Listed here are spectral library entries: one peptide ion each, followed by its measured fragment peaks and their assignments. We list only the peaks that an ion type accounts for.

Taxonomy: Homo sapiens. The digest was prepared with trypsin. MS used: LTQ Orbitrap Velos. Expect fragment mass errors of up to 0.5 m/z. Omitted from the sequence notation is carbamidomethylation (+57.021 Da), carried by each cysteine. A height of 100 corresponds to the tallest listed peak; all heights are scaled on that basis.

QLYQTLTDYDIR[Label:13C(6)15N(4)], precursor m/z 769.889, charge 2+
298.14 <12> [y2]
533.18 <9> [b4]
576.31 <10> [y4]
760.86 <100> [precursor-18^2+]
792.32 <32> [y6]
905.45 <18> [y7]
1006.42 <20> [y8]
1223.42 <17> [b10-18]
1297.45 <13> [y10]
Confidence: very strong

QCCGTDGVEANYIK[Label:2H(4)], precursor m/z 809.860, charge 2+
427.22 <4> [y3]
524.22 <3> [y4-17]
541.25 <6> [y4]
590.19 <6> [b5-17]
594.31 <6> [y5-18]
612.32 <10> [y5]
665.55 <9> [y12^2+]
704.22 <14> [b6-18]
741.38 <23> [y6]
800.92 <100> [precursor-18^2+]
860.35 <3> [b8-18]
861.24 <6> [b8-17]
897.43 <19> [y8]
898.45 <8> [y8 M+1]
1012.50 <11> [y9]
1013.45 <4> [y9 M+1]
1170.48 <5> [y11]
1330.55 <4> [y12]
1338.39 <3> [b12-17]
Confidence: very strong

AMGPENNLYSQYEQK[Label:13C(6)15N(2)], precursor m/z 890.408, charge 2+
394.18 <5> [y3-18]
412.20 <3> [y3]
575.28 <14> [y4]
576.27 <4> [y4 M+1]
697.26 <8> [b7-17]
698.24 <4> [b7-17 M+1]
703.35 <7> [y5]
761.03 <40> [y12^2+]
789.58 <100> [y13^2+]
790.38 <60> [y6]
791.36 <16> [y6 M+1]
810.32 <11> [b8-17]
953.42 <35> [y7]
954.41 <14> [y7 M+1]
973.41 <11> [b9-17]
974.37 <7> [b9-17 M+1]
990.39 <7> [b9]
1066.50 <14> [y8]
1067.48 <7> [y8 M+1]
1180.53 <10> [y9]
1181.54 <6> [y9 M+1]
1188.46 <3> [b11-17]
1205.48 <4> [b11]
1294.57 <9> [y10]
1295.58 <7> [y10 M+1]
Confidence: very strong

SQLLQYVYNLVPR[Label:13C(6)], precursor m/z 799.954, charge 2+
278.13 <55> [y2]
329.14 <11> [b3]
377.22 <38> [y3]
442.21 <9> [b4]
490.31 <10> [y4]
570.29 <10> [b5]
604.33 <26> [y5]
692.48 <9> [y11^2+]
715.28 <11> [b6-18]
733.36 <13> [b6]
767.42 <46> [y6]
768.47 <17> [y6 M+1]
790.99 <27> [precursor-18^2+]
832.38 <17> [b7]
866.44 <28> [y7]
867.45 <10> [y7 M+1]
995.43 <17> [b8]
996.46 <9> [b8 M+1]
1029.49 <38> [y8]
1030.47 <17> [y8 M+1]
1157.49 <29> [y9]
1158.49 <16> [y9 M+1]
1205.45 <11> [b10-17]
1222.49 <45> [b10]
1223.47 <31> [b10 M+1]
1270.57 <12> [y10]
1321.52 <100> [b11]
1322.54 <76> [b11 M+1]
Confidence: very strong